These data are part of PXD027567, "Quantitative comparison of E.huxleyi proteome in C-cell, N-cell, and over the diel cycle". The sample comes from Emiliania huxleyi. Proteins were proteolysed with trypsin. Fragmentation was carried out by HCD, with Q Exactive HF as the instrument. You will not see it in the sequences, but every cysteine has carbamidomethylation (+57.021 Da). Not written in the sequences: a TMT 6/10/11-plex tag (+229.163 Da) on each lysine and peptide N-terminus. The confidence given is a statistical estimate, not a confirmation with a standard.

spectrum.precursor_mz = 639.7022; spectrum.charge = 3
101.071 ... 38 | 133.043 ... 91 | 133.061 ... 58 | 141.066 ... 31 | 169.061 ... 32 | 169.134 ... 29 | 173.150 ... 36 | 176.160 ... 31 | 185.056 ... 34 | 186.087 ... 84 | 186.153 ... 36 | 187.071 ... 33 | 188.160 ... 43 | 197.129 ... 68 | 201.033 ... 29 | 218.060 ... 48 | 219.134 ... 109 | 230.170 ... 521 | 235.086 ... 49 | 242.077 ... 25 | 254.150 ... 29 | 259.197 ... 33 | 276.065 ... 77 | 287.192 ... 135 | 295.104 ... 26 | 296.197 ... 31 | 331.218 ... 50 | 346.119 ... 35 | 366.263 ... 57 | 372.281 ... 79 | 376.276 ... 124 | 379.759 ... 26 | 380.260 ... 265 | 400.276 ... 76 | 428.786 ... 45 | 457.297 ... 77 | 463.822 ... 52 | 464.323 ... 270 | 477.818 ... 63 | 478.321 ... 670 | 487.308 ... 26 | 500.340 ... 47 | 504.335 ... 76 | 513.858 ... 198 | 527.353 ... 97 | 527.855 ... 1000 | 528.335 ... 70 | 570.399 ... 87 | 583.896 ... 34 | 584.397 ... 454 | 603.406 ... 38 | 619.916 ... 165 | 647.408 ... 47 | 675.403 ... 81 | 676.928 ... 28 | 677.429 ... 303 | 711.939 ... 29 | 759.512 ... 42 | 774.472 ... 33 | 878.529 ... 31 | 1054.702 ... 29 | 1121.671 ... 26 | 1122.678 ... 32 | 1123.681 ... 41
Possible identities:
1. TAKPVVIADCGQIS - 0.99
Calculated monoisotopic mass: 1916.0807 Da | Mass error: +2.1 ppm | Intensity explained: 63% | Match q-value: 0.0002 | Precursor neutral mass: 1916.085 Da | Residues whose order the peaks leave open: A2-K3, C10-Q12, I13-S14
Peak identities: 219.13 [y2 +IS]; 331.22 [b1 +T]; 759.51 [b3 +AK]; 380.26 [b3^2]; 428.79 [b4^2 +P]; 478.32 [b5^2 +V]; 1054.70 [b6 +V]; 527.86 [b6^2]; 584.40 [b7^2 +I]; 619.92 [b8^2 +A]; 677.43 [b9^2 +D]; 169.13 [int. PV-CO]; 186.09 [int. GQ]; 187.07 [int. AD]; 197.13 [int. PV]; 218.06 [int. CG]; 276.07 [int. DC]; 296.20 [int. PVV]; 346.12 [int. CGQ]; 101.07 [immonium Q]; 133.04 [immonium C(cam)]; 230.17 [whole tag]